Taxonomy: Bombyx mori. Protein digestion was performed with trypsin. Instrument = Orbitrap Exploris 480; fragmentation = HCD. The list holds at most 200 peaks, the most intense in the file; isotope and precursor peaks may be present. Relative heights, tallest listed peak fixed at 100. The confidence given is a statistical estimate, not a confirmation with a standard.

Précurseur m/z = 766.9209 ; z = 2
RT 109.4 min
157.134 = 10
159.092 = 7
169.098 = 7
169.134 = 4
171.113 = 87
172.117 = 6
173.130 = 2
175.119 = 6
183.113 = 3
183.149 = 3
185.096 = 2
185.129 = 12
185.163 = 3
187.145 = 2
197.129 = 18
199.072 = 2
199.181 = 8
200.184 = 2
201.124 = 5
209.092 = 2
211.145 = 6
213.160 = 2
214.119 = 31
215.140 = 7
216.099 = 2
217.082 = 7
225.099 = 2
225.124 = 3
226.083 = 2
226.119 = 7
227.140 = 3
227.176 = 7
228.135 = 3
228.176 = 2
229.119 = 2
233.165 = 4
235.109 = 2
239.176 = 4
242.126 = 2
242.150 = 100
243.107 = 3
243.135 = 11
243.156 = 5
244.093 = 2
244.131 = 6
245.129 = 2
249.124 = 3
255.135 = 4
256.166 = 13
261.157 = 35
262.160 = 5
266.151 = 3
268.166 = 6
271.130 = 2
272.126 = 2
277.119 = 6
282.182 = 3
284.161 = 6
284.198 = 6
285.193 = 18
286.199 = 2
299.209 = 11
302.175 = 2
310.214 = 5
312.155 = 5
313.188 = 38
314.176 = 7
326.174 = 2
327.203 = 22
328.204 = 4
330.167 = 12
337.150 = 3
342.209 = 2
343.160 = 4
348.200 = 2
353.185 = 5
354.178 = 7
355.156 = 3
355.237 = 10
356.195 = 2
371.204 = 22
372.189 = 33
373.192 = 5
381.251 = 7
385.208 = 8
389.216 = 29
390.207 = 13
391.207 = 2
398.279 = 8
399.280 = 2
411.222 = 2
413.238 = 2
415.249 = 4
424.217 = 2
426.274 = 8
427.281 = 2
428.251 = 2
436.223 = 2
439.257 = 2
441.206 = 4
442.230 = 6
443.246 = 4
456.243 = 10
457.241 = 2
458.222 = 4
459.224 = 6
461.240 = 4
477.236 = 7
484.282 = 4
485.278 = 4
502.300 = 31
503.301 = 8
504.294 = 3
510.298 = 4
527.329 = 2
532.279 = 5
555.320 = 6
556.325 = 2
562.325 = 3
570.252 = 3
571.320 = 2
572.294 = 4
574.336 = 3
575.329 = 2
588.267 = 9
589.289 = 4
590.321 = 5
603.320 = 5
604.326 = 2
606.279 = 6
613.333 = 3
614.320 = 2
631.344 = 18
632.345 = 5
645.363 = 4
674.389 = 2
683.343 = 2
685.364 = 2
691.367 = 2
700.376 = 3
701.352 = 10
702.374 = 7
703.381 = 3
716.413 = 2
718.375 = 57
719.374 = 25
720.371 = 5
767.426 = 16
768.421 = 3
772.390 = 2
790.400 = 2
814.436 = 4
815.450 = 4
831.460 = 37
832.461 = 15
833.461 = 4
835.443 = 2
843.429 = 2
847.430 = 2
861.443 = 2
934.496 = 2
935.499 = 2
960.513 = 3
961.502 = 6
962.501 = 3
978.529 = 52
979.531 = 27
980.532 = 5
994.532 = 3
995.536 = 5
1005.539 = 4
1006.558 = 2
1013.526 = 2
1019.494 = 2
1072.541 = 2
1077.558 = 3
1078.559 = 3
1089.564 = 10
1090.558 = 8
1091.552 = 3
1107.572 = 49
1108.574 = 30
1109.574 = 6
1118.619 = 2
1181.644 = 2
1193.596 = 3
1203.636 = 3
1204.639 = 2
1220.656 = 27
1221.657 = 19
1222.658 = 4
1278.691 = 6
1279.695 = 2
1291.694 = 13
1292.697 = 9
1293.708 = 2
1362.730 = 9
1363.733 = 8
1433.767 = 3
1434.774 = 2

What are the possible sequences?
1. VAAALEFLSEIQNK (99%)

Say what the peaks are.
261.157 [y2] | 389.216 [y3] | 502.300 [y4] | 631.344 [y5] | 718.375 [y6] | 831.460 [y7] | 978.529 [y8] | 1107.572 [y9] | 1220.656 [y10] | 1291.694 [y11] | 1362.730 [y12] | 1433.767 [y13] | 171.113 [b2] | 242.150 [b3] | 313.188 [b4] | 426.274 [b5] | 555.320 [b6] | 244.131 [y2-NH3] | 371.204 [y3-H2O] | 372.189 [y3-NH3] | 485.278 [y4-NH3] | 613.333 [y5-H2O] | 614.320 [y5-NH3] | 701.352 [y6-NH3] | 814.436 [y7-NH3] | 960.513 [y8-H2O] | 961.502 [y8-NH3] | 1089.564 [y9-H2O] | 1203.636 [y10-NH3] | 1013.526 [b10-H2O] | 285.193 [a4] | 398.279 [a5] | 157.134 [internal AL-CO] | 173.130 [internal LS-CO] | 183.113 [internal LS-H2O] | 185.129 [internal AL] | 199.072 [internal SE-H2O] | 201.124 [internal LS] | 214.119 [internal AAA] | 215.140 [internal LE-CO] | 217.082 [internal SE] | 225.124 [internal LE-H2O] | 243.107 [internal QN] | 243.135 [internal LE] | 249.124 [internal EF-CO] | 256.166 [internal AAL] | 277.119 [internal EF] | 312.155 [internal LSE-H2O] | 327.203 [internal AAAL] | 330.167 [internal LSE] | 356.195 [internal IQN] | 385.208 [internal AALE] | 461.240 [internal ALEF] | 477.236 [internal EFLS] | 172.117 [b2 M+1] | 243.156 [b3 M+1] | 262.160 [y2 M+1] | 286.199 [a4 M+1] | 328.204 [internal AAAL M+1] | 373.192 [y3-NH3 M+1] | 399.280 [a5 M+1] | 427.281 [b5 M+1] | 503.301 [y4 M+1] | 556.325 [b6 M+1] | 632.345 [y5 M+1] | 719.374 [y6 M+1] | 720.371 [y6 M+2] | 832.461 [y7 M+1] | 833.461 [y7 M+2] | 962.501 [y8-NH3 M+1] | 979.531 [y8 M+1] | 980.532 [y8 M+2] | 1090.558 [y9-H2O M+1] | 1108.574 [y9 M+1] | 1109.574 [y9 M+2] | 1204.639 [y10-NH3 M+1] | 1221.657 [y10 M+1] | 1222.658 [y10 M+2] | 1292.697 [y11 M+1] | 1293.708 [y11 M+2] | 1363.733 [y12 M+1] | 1434.774 [y13 M+1]

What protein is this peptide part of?
Nesprin-1 (A0A8R2LZE5), residues 6811 to 6824 (other genes whose proteins hold it: 8).